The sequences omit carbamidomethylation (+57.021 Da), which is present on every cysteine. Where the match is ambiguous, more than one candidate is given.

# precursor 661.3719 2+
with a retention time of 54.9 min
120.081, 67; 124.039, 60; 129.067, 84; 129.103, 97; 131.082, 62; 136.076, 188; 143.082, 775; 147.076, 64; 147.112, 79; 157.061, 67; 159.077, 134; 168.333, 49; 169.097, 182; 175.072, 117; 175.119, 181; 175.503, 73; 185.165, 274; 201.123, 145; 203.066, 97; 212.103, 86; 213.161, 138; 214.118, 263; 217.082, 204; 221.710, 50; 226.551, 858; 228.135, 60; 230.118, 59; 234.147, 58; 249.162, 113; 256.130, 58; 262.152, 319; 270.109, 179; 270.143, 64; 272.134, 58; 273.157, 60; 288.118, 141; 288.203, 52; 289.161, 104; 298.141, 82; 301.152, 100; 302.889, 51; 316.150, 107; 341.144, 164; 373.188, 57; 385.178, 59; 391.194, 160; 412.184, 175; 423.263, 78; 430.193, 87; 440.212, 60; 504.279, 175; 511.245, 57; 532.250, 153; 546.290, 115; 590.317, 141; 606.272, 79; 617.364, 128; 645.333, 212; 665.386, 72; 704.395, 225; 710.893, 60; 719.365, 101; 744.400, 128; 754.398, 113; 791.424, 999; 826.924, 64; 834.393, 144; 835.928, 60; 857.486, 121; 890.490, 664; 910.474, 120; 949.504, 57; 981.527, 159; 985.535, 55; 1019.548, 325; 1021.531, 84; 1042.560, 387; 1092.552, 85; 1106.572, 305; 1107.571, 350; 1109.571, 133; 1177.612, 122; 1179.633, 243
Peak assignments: 129.103 = y(1)-H2O, 136.076 = imm Y, 147.112 = y(1), 185.165 = a(2), 213.161 = b(2), 423.263 = y(3), 546.290 = y(10)-H2O^2, 665.386 = y(5), 910.474 = y(8), 981.527 = y(9), 1092.552 = y(10)-NH3, 1109.571 = y(10)
Best candidate: LVQAGSTLEYLK
Certainty: 90%
Formula: C60H100N14O19
Calculated mass: 1320.7289 Da
Intensity explained: 12%
Observed mass: 1320.729 Da
Probable second peptide in the scan: AAASEVSSILESR, 2+, precursor 660.34. Ions: 143.082 = b(2), 175.119 = y(1), 214.118 = b(3), 262.152 = y(2), 301.152 = b(4), 391.194 = y(3), 430.193 = b(5), 504.279 = y(4), 617.364 = y(5), 704.395 = y(6), 791.424 = y(7), 890.490 = y(8), 1106.572 = y(10)

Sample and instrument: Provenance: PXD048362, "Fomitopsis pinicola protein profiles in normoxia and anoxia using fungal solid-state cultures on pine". Sample source (organism): Fomitopsis pinicola. Enzyme used for proteolysis: trypsin. Note that the instrument was Orbitrap Exploris 480.